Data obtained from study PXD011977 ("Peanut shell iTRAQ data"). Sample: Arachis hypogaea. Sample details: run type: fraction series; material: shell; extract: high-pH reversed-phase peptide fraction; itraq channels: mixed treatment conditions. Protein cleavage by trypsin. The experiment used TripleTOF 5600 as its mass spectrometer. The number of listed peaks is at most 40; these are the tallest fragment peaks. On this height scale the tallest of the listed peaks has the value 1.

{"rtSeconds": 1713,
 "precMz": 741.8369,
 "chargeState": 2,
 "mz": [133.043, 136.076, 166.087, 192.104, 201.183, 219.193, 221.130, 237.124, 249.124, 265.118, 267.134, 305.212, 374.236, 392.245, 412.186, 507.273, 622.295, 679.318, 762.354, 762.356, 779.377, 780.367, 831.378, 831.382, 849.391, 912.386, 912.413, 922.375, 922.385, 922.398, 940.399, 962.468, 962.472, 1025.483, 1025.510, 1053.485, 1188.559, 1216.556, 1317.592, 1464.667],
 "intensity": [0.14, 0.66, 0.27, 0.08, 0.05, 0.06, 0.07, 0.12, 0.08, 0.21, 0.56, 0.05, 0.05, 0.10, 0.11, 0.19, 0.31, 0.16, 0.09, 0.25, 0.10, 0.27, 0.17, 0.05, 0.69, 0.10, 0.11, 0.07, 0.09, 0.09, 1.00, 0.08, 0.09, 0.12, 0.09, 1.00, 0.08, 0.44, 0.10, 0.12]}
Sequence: [+304.2054]-SDDGTC[+57.0215]LYTF
Confidence: confident
Precursor error: -4.0 ppm
Bonds covered: 9 of 9
Taxon: Arachis hypogaea
Neutral mass: 1481.659 Da
Order taken from the database: none
Fragment matches: 133.043: immonium C(cam), 136.076: immonium Y, 166.087: y1+, 237.124: int(YT-CO), 249.124: y2-H2O+, 265.118: int(YT), 267.134: y2+, 305.212: whole tag, 392.245: b1+, 412.186: y3-H2O+, 507.273: b2+, 622.295: b3+, 679.318: b4+, 762.356: b5-H2O+, 780.367: b5+, 922.385: b6-H2O+, 940.399: b6+, 1025.483: a7+, 1053.485: b7+, 1188.559: a8+, 1216.556: b8+, 1317.592: b9+